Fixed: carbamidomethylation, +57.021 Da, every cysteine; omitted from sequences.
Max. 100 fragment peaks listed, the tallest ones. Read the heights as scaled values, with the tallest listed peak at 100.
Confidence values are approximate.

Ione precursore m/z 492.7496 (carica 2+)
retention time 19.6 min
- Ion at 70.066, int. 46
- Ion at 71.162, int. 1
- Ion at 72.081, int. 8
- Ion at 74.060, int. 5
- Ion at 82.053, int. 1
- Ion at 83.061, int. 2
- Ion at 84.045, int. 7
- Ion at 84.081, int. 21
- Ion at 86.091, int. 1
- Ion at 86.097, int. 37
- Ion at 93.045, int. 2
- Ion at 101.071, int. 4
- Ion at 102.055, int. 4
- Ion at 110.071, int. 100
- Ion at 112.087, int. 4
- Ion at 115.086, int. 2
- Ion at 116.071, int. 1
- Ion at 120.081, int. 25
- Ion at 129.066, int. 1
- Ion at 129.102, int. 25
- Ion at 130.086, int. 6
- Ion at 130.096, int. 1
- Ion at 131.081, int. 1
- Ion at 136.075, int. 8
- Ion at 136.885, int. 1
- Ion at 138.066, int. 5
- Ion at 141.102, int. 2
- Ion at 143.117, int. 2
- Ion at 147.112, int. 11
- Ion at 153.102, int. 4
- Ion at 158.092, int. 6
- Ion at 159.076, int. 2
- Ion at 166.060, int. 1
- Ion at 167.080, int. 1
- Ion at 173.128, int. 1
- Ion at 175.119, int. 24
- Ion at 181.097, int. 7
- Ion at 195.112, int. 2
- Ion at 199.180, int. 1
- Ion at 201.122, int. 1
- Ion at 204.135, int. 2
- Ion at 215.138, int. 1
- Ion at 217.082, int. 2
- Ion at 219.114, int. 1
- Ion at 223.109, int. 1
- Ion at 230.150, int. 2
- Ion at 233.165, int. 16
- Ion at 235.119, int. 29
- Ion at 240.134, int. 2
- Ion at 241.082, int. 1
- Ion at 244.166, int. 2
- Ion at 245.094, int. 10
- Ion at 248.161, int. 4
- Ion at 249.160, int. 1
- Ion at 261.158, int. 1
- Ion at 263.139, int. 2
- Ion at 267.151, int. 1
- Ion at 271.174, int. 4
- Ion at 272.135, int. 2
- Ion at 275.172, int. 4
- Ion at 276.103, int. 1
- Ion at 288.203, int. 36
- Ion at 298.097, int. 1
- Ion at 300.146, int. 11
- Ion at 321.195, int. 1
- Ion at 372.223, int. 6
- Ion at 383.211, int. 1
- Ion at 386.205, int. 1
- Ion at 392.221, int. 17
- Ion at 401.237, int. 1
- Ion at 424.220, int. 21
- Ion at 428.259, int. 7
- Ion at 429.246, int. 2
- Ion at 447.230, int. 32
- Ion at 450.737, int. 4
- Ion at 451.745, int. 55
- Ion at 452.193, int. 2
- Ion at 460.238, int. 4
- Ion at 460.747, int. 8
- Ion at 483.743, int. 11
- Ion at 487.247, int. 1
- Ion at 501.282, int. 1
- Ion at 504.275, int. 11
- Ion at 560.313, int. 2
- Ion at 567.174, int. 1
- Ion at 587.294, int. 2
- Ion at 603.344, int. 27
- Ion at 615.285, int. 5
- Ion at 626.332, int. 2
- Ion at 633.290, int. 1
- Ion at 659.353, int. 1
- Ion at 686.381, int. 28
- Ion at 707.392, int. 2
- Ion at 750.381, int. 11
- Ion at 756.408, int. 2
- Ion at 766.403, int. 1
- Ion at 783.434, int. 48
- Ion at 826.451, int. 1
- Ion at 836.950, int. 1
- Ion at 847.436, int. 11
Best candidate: HPM(+15.99)VSELR (prob. 99%)
Matched intensity: 59%; Bond coverage: 6 of 7; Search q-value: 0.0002; Measured neutral mass: 983.485 Da; Order not shown by the fragments: S5-E6
Ion assignments: imm P 70.066 | imm V 72.081 | imm E-H2O 84.045 | imm L/I 86.097 | imm E 102.055 | imm H 110.071 | imm R-NH3 112.087 | y(1)-NH3 158.092 | y(1) 175.119 | int. SE 217.082 | b(2) 235.119 | int. PM(+15.99) 245.094 | y(2)-NH3 271.174 | y(2) 288.203 | y(7)-CH4SO 2+ 392.221 | y(7) 2+ 424.220 | parent-CH4SO 2+ 460.747 | parent-H2O 2+ 483.743 | y(4)-NH3 487.247 | y(4) 504.275 | y(5) 603.344 | y(6)-CH4SO 686.381 | y(6) 750.381 | y(7)-CH4SO 783.434 | y(7) 847.436

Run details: The specimen is from Mytilus edulis. Proteins were proteolysed with trypsin. Analysis was carried out on Q Exactive.